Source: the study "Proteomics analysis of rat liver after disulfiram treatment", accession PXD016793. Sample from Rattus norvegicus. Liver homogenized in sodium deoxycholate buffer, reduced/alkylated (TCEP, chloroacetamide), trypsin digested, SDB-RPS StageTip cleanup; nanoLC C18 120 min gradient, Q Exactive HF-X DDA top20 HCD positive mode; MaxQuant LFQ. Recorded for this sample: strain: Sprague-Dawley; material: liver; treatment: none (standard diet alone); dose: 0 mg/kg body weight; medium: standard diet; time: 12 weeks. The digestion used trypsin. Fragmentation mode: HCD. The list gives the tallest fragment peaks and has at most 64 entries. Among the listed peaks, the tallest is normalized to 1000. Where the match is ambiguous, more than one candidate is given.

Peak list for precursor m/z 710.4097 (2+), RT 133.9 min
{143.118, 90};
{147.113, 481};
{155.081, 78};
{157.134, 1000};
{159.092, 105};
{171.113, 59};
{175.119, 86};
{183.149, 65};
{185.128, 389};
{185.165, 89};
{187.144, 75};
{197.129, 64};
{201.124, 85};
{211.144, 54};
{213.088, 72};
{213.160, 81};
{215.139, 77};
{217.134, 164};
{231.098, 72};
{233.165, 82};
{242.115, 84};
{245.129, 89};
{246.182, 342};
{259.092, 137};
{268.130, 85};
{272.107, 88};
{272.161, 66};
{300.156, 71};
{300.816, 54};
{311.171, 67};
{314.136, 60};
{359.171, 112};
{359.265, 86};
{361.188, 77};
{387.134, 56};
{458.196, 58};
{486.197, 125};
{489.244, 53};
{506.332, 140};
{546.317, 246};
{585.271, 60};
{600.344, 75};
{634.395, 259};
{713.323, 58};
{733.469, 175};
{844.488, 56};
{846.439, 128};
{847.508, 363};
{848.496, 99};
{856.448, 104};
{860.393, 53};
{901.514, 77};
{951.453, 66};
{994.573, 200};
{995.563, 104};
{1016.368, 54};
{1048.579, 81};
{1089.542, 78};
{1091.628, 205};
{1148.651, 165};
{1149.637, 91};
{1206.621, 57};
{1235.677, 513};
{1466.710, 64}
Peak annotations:
y(1)+: 147.113
int. GP: 155.081
a(2)+: 157.134
b(2)+: 185.128
int. LV-CO: 185.165
int. IS: 201.124
int. LV: 213.160
int. PF-CO: 217.134
int. SGP: 242.115
int. PF: 245.129
y(2)+: 246.182
b(3)+: 272.161
b(4)-H2O+: 311.171
int. PFN: 359.171
y(3)+: 359.265
int. FNV: 361.188
int. FNVQ: 489.244
y(4)+: 506.332
y(9)++: 546.317
y(5)+: 634.395
y(6)+: 733.469
y(7)+: 847.508
y(8)+: 994.573
y(9)+: 1091.628
y(10)+: 1148.651
y(11)+: 1235.677
Candidate sequences:
1. AISGPFNVQFLVK (prob. 90%)
Theoretical neutral mass: 1418.7922 Da
Mass error: +8.9 ppm
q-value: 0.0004
From protein: Carbamoyl-phosphate synthase [ammonia], mitochondrial (Cps1, P07756)
Location: 1235-1247
Taxon: Rattus norvegicus
Measured neutral mass: 1418.805 Da
Stretches of unproven order: A1-I2